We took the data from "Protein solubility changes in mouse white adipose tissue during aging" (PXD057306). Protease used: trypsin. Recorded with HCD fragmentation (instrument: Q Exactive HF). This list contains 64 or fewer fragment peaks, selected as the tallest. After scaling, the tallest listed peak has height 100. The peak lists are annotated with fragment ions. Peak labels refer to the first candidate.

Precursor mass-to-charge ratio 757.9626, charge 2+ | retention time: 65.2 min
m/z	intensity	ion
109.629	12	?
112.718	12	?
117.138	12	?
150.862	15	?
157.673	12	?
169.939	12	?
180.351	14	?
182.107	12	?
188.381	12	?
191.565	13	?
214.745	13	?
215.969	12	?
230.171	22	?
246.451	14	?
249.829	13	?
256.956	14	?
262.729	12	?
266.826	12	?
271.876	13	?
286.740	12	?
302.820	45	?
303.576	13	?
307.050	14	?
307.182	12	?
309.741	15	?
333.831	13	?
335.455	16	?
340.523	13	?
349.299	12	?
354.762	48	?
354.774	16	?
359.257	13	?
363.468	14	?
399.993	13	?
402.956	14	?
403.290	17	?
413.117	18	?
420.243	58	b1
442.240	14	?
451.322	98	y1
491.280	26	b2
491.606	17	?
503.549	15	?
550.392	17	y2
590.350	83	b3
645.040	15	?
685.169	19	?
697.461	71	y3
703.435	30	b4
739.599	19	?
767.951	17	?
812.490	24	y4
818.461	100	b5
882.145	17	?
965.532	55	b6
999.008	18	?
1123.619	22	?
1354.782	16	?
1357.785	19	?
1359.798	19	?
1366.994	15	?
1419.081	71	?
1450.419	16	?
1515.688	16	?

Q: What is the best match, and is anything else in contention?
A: [TMTpro]-DAVLDFVK[TMTpro]
Match probability: 99%
Also possible: none

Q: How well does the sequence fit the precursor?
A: The calculated m/z equals 757.9573; accordingly, the error equals +6.9 ppm.

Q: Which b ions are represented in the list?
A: b1, b2, b3, b4, b5 and b6.

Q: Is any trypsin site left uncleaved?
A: It has none.